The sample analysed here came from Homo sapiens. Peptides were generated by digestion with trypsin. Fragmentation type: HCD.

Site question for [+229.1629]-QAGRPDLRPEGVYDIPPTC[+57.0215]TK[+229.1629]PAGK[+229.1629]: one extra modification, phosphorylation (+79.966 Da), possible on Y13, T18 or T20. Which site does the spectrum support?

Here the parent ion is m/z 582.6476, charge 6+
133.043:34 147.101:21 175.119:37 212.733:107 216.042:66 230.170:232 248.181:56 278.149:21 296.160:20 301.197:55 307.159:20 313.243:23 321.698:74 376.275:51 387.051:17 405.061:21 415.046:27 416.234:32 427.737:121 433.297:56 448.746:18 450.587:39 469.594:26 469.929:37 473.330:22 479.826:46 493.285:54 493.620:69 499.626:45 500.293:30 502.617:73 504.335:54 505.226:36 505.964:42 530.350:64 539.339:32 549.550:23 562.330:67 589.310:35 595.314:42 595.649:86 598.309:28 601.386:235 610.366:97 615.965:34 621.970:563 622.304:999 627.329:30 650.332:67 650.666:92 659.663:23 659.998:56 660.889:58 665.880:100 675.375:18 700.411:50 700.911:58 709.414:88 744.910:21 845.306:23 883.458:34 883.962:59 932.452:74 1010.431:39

b14+++ at 621.970, y9++ at 709.414 and b14++ at 932.452 will fit Y13 but will not fit T18. Looking at y7++ at 610.366, b14+++ at 621.970 and y9++ at 709.414, the match is with Y13, not with T20. Assigned site Y13: [+229.1629]-QAGRPDLRPEGVY[+79.9663]DIPPTC[+57.0215]TK[+229.1629]PAGK[+229.1629].

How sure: firm
What each peak is:
y1: 376.275
y2: 433.297
y3: 504.335
y4: 601.386
y4++: 301.197
y5++: 479.826
y6++: 530.350
y7++: 610.366
y8++: 660.889
y9++: 709.414
b4++: 321.698
b6++: 427.737
b8++: 562.330
b10++: 675.375
b10+++: 450.587
b11+++: 469.594
b12+++: 502.617
b14++: 932.452
b14+++: 621.970
b15+++: 659.663
y9-H2O++: 700.411
b12-NH3++: 744.910
int. PPT-H2O: 278.149
int. PPT: 296.160
immonium C(cam): 133.043
immonium Y(ph): 216.042
cleaved tag: 230.170
b11+++ iso1: 469.929
b14+++ iso1: 622.304
y9-H2O++ iso1: 700.911